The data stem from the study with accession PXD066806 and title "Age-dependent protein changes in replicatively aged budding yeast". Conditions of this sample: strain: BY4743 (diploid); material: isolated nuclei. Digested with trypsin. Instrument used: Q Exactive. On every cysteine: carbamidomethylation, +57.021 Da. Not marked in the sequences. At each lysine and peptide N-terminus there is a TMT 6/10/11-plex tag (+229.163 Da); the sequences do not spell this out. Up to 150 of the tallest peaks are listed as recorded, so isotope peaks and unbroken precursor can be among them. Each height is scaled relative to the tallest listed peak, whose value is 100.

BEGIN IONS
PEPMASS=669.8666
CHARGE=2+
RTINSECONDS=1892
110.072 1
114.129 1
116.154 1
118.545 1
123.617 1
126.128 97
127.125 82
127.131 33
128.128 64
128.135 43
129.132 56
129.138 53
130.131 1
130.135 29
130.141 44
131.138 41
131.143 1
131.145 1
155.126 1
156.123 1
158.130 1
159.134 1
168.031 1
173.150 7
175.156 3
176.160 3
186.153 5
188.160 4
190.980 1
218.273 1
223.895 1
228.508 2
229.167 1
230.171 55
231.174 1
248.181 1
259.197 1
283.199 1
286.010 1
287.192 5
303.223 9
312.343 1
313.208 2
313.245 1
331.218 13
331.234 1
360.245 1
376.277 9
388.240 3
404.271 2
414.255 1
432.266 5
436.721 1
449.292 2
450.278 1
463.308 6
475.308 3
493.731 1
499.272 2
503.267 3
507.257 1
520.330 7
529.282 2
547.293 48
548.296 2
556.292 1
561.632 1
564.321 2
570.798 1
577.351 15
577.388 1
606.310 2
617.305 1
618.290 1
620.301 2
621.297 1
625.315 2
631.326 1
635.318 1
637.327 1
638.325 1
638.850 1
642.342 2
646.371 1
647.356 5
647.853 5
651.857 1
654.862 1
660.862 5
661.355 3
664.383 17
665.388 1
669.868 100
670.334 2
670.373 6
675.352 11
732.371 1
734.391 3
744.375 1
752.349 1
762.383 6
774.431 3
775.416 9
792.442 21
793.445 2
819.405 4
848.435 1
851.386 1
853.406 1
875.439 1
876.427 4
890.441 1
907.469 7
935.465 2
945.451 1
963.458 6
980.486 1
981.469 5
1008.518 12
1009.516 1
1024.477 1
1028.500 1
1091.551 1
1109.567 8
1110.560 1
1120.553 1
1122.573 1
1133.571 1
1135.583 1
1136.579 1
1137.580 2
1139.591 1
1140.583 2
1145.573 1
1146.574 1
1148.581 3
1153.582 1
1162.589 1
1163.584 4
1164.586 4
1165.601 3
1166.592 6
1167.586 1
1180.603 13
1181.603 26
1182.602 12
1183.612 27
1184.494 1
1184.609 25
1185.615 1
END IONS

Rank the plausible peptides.
#1 TTDQSGGSK, probability 99%

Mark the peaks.
376.277 y1 | 463.308 y2 | 520.330 y3 | 577.351 y4 | 664.383 y5 | 792.442 y6 | 907.469 y7 | 1008.518 y8 | 331.218 b1 | 432.266 b2 | 547.293 b3 | 675.352 b4 | 762.383 b5 | 819.405 b6 | 876.427 b7 | 963.458 b8 | 646.371 y5-H2O | 647.356 y5-NH3 | 774.431 y6-H2O | 775.416 y6-NH3 | 890.441 y7-NH3 | 414.255 b2-H2O | 529.282 b3-H2O | 744.375 b5-H2O | 945.451 b8-H2O | 303.223 a1 | 404.271 a2 | 734.391 a5 | 848.435 a7 | 935.465 a8 | 660.862 p-H2O^2 | 661.355 p-NH3^2 | 669.868 p^2 | 230.171 tag ion | 126.128 tag reporter | 127.125 tag reporter | 127.131 tag reporter | 128.128 tag reporter | 128.135 tag reporter | 129.132 tag reporter | 129.138 tag reporter | 130.131 tag reporter | 130.135 tag reporter | 130.141 tag reporter | 131.138 tag reporter | 131.143 tag reporter | 131.145 tag reporter | 231.174 tag ion M+1 | 548.296 b3 M+1 | 665.388 y5 M+1 | 670.373 p^2 M+1 | 793.445 y6 M+1 | 1009.516 y8 M+1

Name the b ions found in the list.
b1, b2, b3, b4, b5, b6, b7 and b8.